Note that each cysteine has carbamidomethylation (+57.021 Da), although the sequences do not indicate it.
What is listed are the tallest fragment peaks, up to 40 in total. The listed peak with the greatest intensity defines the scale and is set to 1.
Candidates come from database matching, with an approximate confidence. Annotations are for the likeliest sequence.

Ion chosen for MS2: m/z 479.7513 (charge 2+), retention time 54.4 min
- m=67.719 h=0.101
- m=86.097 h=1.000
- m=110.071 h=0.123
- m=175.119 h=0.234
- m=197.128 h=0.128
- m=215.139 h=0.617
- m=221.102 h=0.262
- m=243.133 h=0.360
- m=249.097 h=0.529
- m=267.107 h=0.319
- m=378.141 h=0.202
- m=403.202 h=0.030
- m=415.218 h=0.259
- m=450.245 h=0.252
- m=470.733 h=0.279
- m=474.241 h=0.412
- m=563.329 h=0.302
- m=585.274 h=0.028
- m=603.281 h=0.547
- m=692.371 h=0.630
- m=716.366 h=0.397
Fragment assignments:
86.097	imm(L/I)
175.119	y1
215.139	a2
243.133	b2
403.202	y3
474.241	y4
585.274	y5-H2O
603.281	y5
716.366	y6
Interpretation: ELLEANNR
Probability correct: 0.99
Modified residues: none
Formula: C39H67N13O15
Calculated mass: 957.4880 Da
Intensity explained: 52%
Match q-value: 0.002
Measured neutral mass: 957.488 Da
Order taken from the database: E1-L2

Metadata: Material from Pseudomonas putida KT2440 was analysed. Peptides were generated by digestion with trypsin. Mass spectrometer: LTQ Orbitrap XL.